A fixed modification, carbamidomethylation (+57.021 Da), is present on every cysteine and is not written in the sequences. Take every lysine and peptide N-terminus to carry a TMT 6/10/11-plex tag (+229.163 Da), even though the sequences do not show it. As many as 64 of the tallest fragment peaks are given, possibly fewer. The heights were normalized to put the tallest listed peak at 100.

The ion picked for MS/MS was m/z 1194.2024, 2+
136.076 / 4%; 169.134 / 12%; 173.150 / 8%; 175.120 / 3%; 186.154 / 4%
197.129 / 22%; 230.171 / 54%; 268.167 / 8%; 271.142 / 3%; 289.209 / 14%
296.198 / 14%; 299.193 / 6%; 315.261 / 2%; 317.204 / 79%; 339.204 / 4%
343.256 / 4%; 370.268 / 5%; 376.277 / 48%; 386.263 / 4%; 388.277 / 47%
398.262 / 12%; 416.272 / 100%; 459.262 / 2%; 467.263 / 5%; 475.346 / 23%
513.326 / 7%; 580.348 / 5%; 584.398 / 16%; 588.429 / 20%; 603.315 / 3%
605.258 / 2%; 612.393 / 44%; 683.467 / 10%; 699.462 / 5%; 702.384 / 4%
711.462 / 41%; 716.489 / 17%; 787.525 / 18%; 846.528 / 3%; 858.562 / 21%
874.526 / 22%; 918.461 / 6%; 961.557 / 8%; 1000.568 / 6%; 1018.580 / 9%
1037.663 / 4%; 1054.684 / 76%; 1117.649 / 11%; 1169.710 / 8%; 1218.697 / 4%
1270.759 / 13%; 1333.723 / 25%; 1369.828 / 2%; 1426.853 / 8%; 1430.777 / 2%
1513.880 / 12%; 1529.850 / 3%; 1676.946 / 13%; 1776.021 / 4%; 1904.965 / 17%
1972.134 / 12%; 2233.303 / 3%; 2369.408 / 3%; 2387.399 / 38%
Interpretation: SVPVVYSGVTDPVAAQLVK [0.99]
Calculated monoisotopic mass: 2386.3877 Da; Mass error: +1.0 ppm; Intensity explained: 93%; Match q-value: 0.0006; Protein: ABC transporter substrate-binding protein (H16_A1399, Q0KBT6); Protein positions: 112-130; Organism: Cupriavidus necator; Observed mass: 2386.390 Da
Fragment assignments:
136.076 / 4% <Y immonium>; 169.134 / 12% <internal-VP-CO>; 173.150 / 8% <?>; 175.120 / 3% <?>; 186.154 / 4% <?>
197.129 / 22% <internal-VP>; 230.171 / 54% <tag ion>; 268.167 / 8% <internal-PVA>; 271.142 / 3% <internal-AAQ>; 289.209 / 14% <a1>
296.198 / 14% <internal-VPV>; 299.193 / 6% <?>; 315.261 / 2% <?>; 317.204 / 79% <b1>; 339.204 / 4% <internal-PVAA>
343.256 / 4% <?>; 370.268 / 5% <?>; 376.277 / 48% <y1>; 386.263 / 4% <?>; 388.277 / 47% <a2>
398.262 / 12% <b2-H2O>; 416.272 / 100% <b2>; 459.262 / 2% <internal-PVVY>; 467.263 / 5% <internal-PVAAQ>; 475.346 / 23% <y2>
513.326 / 7% <b3>; 580.348 / 5% <internal-PVAAQL>; 584.398 / 16% <a4>; 588.429 / 20% <y3>; 603.315 / 3% <internal-PVVYSG>
605.258 / 2% <?>; 612.393 / 44% <b4>; 683.467 / 10% <a5>; 699.462 / 5% <y4-NH3>; 702.384 / 4% <?>
711.462 / 41% <b5>; 716.489 / 17% <y4>; 787.525 / 18% <y5>; 846.528 / 3% <a6>; 858.562 / 21% <y6>
874.526 / 22% <b6>; 918.461 / 6% <?>; 961.557 / 8% <b7>; 1000.568 / 6% <b8-H2O>; 1018.580 / 9% <b8>
1037.663 / 4% <y8-NH3>; 1054.684 / 76% <y8>; 1117.649 / 11% <b9>; 1169.710 / 8% <y9>; 1218.697 / 4% <b10>
1270.759 / 13% <y10>; 1333.723 / 25% <b11>; 1369.828 / 2% <y11>; 1426.853 / 8% <y12>; 1430.777 / 2% <b12>
1513.880 / 12% <y13>; 1529.850 / 3% <b13>; 1676.946 / 13% <y14>; 1776.021 / 4% <y15>; 1904.965 / 17% <?>
1972.134 / 12% <y17>; 2233.303 / 3% <?>; 2369.408 / 3% <?>; 2387.399 / 38% <p>

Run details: Taxon: Cupriavidus necator H16. The study examines how Cupriavidus necator H16 responds to nitrogen limitation, which induces PHA bioplastic production. Cells were grown 48 h in minimal gluconate medium with full or limited ammonium. They were compared by expression proteomics and by TMT-labelled thermal proteome profiling of intact cells across a heat gradient. Sample details: strain: H16; material: cells. Proteins were cut into peptides with trypsin. The peptides were measured on Q Exactive. Multiply charged fragments may be listed at their singly charged m/z, since the data were charge-deconvoluted.